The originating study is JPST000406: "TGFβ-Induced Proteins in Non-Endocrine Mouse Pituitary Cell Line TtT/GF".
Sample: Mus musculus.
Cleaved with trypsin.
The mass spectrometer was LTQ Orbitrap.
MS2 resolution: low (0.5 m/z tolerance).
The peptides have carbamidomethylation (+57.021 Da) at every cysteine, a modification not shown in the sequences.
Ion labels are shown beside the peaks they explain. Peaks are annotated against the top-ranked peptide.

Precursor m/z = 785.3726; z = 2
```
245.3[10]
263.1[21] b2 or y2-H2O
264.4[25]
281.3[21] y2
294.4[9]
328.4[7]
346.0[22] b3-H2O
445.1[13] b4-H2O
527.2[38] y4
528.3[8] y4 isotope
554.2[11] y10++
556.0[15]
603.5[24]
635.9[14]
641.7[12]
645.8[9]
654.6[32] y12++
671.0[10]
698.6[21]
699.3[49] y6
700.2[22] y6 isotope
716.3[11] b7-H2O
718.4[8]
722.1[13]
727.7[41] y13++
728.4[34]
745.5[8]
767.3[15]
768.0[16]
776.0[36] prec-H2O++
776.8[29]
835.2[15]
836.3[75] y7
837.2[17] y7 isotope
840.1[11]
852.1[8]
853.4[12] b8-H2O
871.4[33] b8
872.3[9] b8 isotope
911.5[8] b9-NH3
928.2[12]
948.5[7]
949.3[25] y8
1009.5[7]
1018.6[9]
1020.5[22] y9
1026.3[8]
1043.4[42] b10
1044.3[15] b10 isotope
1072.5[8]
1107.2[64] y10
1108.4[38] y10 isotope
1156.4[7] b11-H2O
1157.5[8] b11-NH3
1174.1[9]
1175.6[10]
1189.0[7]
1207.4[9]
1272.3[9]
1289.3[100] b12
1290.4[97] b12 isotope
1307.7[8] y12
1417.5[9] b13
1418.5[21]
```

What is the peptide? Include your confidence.
DFTVSALHGDMDQK[Label:13C(6)] (secure, 99%)